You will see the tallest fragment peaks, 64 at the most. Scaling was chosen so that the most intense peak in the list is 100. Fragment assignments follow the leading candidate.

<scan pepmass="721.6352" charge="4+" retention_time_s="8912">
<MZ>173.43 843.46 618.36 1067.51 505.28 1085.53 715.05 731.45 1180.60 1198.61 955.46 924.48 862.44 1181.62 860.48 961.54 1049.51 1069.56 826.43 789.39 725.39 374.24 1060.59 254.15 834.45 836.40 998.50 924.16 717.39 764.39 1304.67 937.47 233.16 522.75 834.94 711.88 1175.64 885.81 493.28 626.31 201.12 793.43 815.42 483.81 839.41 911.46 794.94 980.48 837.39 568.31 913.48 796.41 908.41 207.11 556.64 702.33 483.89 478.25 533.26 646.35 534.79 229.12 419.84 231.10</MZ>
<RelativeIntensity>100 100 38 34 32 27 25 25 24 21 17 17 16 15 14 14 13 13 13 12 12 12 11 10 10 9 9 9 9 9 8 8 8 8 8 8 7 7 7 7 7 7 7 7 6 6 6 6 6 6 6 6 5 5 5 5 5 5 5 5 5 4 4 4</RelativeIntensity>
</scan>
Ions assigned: 201.12 = a(2), 229.12 = b(2), 231.10 = int(TE), 254.15 = int(PGV), 374.24 = y(3), 505.28 = y(4), 618.36 = y(5), 626.31 = int(PGVKED), 717.39 = parent-NH3++++, 731.45 = y(6), 764.39 = b(7), 794.94 = y(14)++, 834.45 = y(15)-H2O++, 834.94 = y(15)-NH3++, 843.46 = y(15)++, 860.48 = y(7), 885.81 = y(24)+++, 911.46 = b(8), 924.16 = y(25)+++, 961.54 = y(8), 980.48 = b(9)-H2O, 998.50 = b(9), 1067.51 = b(10)-H2O, 1085.53 = b(10), 1175.64 = y(10), 1180.60 = b(11)-H2O, 1181.62 = b(22)-NH3++, 1198.61 = b(11), 1304.67 = y(11)
Candidates, best first:
1. IDGVLHEFSSIPGVKEDVTEIIMNIK [firm]
Modifications: none | Theoretical neutral mass: 2882.5099 Da | Share of listed intensity explained: 55% | Bonds covered: 16 of 25 | Organism: Enterocloster citroniae

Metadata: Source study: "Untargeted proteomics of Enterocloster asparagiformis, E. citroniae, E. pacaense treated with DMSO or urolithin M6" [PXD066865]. Experimental condition: material: cell lysate; treatment: vehicle (DMSO); time: 4 h. Proteolysis: trypsin. The mass spectrometer was Orbitrap Fusion.